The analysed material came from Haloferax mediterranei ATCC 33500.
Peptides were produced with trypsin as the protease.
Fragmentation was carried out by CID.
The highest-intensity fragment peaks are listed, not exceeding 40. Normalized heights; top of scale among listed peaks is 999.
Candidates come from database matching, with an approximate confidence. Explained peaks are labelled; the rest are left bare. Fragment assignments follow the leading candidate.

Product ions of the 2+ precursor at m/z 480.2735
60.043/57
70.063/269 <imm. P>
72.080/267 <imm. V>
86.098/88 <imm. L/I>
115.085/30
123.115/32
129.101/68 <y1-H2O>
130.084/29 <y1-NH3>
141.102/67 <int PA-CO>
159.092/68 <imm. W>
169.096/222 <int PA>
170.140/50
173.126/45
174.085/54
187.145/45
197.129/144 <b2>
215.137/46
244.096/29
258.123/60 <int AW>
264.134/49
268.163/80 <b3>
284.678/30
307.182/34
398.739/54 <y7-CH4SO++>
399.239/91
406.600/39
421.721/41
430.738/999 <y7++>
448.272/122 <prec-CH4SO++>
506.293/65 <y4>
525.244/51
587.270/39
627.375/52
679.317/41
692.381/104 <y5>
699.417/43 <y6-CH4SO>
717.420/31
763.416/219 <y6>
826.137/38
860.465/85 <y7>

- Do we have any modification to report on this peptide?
  Yes, it is modified: oxidation on M6.

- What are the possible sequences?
  - VPAWVM(+15.99)LK (0.99)

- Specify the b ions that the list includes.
  b2 and b3.